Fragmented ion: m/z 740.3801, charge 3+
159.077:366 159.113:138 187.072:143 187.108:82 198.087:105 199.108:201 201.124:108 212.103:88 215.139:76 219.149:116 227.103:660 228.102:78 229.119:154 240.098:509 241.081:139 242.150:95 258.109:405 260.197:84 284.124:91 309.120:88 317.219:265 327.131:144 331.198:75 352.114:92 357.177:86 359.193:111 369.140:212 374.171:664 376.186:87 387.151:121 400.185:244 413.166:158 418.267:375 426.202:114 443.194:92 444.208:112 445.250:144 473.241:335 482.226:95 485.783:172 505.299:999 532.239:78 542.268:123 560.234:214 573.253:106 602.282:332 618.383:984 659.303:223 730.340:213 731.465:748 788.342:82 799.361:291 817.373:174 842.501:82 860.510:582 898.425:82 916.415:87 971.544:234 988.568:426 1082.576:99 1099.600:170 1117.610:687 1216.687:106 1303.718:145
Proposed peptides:
1) DAPEFVEQSVEQEILSTGIK [0.90]
Modified residues: none | Calculated mass: 2218.1005 Da | Intensity explained: 81% | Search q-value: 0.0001 | Protein's organism: Phaeocystis antarctica | Measured neutral mass: 2218.118 Da
What each peak is:
ion	m/z
a2	159.077
y3 2+	159.113
b2	187.072
internal SV	187.108
internal PE-CO	199.108
y4-NH3 2+	201.124
internal PE	227.103
internal VE	229.119
internal EQ-H2O	240.098
internal EQ	258.109
y2	260.197
b3	284.124
y3	317.219
internal VEQ	357.177
internal LSTG	359.193
internal EQE-H2O	369.140
internal PEF	374.171
internal EFV	376.186
internal EQE	387.151
b4	413.166
y4	418.267
internal VEQS	444.208
internal PEFV	473.241
y9-H2O 2+	485.783
y5	505.299
a5	532.239
b5	560.234
internal PEFVE	602.282
y6	618.383
b6	659.303
internal PEFVEQ	730.340
y7	731.465
b7	788.342
y8-H2O	842.501
y8	860.510
y9-NH3	971.544
y9	988.568
y10-H2O	1099.600
y10	1117.610
y11	1216.687
y12	1303.718

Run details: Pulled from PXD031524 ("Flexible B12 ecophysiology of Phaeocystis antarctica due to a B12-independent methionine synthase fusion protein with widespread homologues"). Sample: Phaeocystis antarctica. Enzyme: trypsin. Instrument = Q Exactive.